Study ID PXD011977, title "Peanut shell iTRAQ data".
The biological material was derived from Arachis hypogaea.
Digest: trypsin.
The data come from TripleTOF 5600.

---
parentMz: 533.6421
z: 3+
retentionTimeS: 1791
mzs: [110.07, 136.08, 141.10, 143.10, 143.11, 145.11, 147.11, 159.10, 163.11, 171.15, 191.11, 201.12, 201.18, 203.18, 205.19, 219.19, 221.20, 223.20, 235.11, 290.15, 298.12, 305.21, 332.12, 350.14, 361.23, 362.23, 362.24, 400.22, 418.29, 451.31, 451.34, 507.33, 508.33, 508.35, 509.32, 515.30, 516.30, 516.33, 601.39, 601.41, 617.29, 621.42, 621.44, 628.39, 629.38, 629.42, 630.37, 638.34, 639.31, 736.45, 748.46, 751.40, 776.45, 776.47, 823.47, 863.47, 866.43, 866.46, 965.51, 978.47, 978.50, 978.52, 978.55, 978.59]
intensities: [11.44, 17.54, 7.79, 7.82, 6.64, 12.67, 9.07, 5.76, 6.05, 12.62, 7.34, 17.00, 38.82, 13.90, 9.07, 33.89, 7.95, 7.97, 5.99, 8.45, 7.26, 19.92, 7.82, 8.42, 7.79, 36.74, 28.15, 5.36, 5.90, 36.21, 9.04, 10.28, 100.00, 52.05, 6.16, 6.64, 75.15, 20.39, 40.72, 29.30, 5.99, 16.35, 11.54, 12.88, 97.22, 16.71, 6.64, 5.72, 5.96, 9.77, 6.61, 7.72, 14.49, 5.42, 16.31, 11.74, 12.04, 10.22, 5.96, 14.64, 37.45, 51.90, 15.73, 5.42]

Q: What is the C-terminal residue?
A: K, that is, lysine.

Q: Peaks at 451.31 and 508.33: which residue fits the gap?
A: The gap comes to 57.02. The residue that fits is glycine (G), residue mass 57.02.

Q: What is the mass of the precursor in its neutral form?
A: 1597.904 Da, the result of (m/z minus 1.00728) times 3.

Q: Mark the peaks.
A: y2 = 508.33, b4 = 629.38, b3 = 516.30, a4 = 601.39, b7 = 978.50, b1 = 362.23, y1 = 451.31, y3 = 621.42, y5 = 823.47, b5 = 776.45, b6 = 863.47

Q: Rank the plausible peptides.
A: [iTRAQ8plex]-GPGLFSDIGK[iTRAQ8plex]
Estimated confidence: 99%
Also possible: none in contention

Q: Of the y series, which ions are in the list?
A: y1, y2, y3 and y5.